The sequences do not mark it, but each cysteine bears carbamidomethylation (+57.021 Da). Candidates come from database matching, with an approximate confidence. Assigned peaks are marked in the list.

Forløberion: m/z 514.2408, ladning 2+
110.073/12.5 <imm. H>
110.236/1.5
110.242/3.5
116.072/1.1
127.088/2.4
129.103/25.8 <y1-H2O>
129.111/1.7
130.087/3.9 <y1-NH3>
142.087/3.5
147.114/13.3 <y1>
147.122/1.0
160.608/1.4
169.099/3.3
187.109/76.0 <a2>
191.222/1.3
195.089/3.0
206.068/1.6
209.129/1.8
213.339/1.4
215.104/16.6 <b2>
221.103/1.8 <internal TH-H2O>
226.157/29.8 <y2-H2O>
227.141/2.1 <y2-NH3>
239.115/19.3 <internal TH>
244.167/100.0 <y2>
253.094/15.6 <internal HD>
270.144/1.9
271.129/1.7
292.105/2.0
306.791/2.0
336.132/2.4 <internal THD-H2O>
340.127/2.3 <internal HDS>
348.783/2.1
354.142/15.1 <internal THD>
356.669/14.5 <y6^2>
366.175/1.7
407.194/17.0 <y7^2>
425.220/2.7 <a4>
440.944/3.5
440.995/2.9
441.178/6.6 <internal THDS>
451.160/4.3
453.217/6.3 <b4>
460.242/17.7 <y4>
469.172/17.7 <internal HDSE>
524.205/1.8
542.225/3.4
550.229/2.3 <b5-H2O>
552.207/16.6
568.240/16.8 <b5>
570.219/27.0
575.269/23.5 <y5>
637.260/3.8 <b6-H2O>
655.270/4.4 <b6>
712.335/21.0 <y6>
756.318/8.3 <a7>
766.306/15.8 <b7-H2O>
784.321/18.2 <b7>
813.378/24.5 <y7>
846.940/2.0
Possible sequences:
1. DVTHDSEPK | high
PTMs: none | Formula: C42H66N12O18 | Mass error: +5.1 ppm | Backbone bonds with an ion: 7 of 8 | Taxon: Homo sapiens | Order not shown by the fragments: D1-V2

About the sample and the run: The sample was sourced from Homo sapiens. The experiment used HCD for fragmentation.